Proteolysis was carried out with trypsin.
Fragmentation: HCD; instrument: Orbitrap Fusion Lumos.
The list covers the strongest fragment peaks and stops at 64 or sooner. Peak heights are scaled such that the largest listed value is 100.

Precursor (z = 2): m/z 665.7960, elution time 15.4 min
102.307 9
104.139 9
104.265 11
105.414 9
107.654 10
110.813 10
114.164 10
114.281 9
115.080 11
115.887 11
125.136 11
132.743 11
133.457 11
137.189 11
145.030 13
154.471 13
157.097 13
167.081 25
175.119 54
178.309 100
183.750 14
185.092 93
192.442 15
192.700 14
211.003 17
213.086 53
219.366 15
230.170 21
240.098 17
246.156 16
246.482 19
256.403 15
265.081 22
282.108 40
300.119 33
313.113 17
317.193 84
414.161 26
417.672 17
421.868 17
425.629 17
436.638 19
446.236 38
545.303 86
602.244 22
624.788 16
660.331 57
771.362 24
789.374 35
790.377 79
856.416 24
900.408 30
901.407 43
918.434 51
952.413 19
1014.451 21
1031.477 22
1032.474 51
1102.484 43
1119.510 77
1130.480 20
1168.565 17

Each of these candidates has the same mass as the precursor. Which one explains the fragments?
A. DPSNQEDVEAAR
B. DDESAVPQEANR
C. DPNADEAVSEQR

Candidate A: DPSNQEDVEAAR.

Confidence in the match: 99%
What each peak is: 175.119 y1 | 185.092 a2 | 213.086 b2 | 246.156 y2 | 282.108 b3-H2O | 300.119 b3 | 317.193 y3 | 414.161 b4 | 446.236 y4 | 545.303 y5 | 660.331 y6 | 771.362 y7-H2O | 789.374 y7 | 900.408 y8-NH3 | 1014.451 y9-NH3 | 1031.477 y9